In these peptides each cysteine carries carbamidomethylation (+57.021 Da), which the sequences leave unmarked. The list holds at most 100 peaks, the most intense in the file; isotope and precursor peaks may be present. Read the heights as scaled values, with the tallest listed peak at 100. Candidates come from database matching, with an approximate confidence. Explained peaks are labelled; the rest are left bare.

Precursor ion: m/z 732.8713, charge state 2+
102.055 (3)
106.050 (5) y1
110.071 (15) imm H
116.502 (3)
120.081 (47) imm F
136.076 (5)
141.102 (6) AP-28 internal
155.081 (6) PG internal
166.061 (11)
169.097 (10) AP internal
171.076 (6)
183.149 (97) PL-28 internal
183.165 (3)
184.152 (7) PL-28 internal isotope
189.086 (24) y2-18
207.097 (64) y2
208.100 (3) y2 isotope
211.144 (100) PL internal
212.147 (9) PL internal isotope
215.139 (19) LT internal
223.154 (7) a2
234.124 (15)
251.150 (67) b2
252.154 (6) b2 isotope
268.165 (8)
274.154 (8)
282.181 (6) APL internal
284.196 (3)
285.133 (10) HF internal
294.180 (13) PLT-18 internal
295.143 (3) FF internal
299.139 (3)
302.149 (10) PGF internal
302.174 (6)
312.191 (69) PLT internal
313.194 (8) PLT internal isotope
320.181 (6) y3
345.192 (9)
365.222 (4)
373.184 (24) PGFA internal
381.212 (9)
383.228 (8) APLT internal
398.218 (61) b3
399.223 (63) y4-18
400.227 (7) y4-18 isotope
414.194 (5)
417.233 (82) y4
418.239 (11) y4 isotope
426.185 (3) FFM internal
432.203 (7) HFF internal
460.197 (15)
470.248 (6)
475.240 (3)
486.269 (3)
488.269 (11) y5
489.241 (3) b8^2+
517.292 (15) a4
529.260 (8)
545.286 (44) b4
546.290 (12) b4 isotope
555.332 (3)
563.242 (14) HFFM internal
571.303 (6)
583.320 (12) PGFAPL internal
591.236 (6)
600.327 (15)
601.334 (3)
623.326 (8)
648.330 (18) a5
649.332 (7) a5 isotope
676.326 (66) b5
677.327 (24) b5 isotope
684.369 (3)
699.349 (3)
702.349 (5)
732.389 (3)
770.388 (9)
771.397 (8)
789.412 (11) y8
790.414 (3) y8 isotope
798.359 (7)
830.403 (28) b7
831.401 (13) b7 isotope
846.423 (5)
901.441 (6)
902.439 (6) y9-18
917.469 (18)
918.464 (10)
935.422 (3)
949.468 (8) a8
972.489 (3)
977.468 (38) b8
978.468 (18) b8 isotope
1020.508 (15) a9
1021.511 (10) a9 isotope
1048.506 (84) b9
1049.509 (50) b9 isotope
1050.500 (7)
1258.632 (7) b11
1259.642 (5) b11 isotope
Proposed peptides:
1) LHFFMPGFAPLTS 0.99
Modified residues: none; Chemical formula: C72H101N15O16S; Monoisotopic mass: 1463.7271 Da; Error: +0.6 ppm; Explained intensity: 84%; Bond coverage: 10 of 12; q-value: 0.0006; Measured neutral mass: 1463.728 Da; Cleavage: one end was not made by the enzyme; Residues whose order the peaks leave open: L1-H2, P6-G7

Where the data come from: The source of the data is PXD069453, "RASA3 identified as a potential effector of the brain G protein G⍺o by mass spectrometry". Sampled organism(s): Mus musculus. Experimental condition: material: whole brain lysate immunoprecipitate; treatment: anti-Gαo IP, GDP; dose: 100 µM nucleotide; extract: gel plug in-gel tryptic digest. The peptides come from proteins digested with trypsin. Measured on Q Exactive Plus (HCD).